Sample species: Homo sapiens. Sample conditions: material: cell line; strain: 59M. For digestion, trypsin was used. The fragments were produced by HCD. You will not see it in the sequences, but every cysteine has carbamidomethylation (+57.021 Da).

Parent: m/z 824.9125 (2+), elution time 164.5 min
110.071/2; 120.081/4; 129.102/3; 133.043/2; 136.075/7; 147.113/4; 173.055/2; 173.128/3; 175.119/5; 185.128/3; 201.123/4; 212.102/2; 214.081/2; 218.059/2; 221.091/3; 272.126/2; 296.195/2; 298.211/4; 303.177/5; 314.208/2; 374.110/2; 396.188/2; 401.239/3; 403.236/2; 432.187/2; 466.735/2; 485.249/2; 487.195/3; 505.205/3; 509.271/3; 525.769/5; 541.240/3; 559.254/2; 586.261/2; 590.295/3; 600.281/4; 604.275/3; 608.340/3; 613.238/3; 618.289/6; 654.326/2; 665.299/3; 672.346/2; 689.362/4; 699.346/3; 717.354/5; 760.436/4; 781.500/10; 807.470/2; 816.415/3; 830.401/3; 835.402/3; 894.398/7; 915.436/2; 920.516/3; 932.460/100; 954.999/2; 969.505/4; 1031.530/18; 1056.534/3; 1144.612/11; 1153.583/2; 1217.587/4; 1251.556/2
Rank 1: GCSSLLVPGLTCTQR
Probability: 0.99
Runners-up: none
Theoretical neutral mass: 1647.8073 Da
Intensity explained: 63%
Protein: Ribonuclease P protein subunit p21 (RPP21, Q9H633)
Protein positions: 64-78
Species: Homo sapiens
Order not fixed by the main ion series: G1-C2, S3-L5, G9-L10, T11-T13
Fragment matches: 133.043 Imm-C(cam), 173.128 internal SL-CO, 175.119 y1, 201.123 internal SL, 218.059 b2, 296.195 internal SLL-H2O, 303.177 y2, 314.208 internal SLL, 374.110 b4-H2O, 401.239 internal SSLL, 432.187 internal GLTC, 466.735 y8^2, 487.195 b5-H2O, 505.205 b5, 590.295 a6, 600.281 b6-H2O, 618.289 b6, 665.299 y5, 689.362 a7, 699.346 b7-H2O, 717.354 b7, 835.402 y7, 915.436 y8-NH3, 932.460 y8, 1031.530 y9, 1144.612 y10